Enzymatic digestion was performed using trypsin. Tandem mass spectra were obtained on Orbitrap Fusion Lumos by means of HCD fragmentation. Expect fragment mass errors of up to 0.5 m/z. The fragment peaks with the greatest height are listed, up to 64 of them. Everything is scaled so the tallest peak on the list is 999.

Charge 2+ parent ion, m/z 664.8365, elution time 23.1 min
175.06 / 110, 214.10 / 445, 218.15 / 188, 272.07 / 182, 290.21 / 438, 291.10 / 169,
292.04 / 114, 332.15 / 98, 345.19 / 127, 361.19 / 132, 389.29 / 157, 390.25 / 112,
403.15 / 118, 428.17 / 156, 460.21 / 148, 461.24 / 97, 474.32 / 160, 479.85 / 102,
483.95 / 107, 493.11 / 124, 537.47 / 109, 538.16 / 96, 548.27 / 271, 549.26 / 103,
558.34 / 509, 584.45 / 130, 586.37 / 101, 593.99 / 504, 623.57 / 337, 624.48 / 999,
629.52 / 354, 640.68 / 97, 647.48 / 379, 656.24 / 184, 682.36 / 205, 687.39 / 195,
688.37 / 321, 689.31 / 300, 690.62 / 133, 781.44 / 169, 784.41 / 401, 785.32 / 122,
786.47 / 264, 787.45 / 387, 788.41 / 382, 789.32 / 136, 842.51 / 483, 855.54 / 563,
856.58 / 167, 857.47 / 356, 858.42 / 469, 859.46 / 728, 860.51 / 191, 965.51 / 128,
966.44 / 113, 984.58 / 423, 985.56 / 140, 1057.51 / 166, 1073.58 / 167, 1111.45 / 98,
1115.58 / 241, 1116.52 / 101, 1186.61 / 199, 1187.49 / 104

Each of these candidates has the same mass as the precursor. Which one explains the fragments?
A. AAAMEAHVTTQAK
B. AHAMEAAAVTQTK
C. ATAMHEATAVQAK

A (AAAMEAHVTTQAK). Totals of matched b and y ions: 19 for A, 5 for B and 5 for C.

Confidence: 99%
Fragment ions: b3 214.10 | y2 218.15 | b4 345.19 | y8(2+) 428.17 | b5 474.32 | y5 548.27 | y5 isotope 549.26 | y10(2+) 558.34 | y11(2+) 593.99 | y12(2+) 629.52 | y6 647.48 | b7 682.36 | b8 781.44 | y7 784.41 | y7 isotope 785.32 | y8 855.54 | y8 isotope 856.58 | b10-H2O 965.51 | y9 984.58 | y9 isotope 985.56 | b11 1111.45 | y10 1115.58 | y10 isotope 1116.52 | y11 1186.61 | y11 isotope 1187.49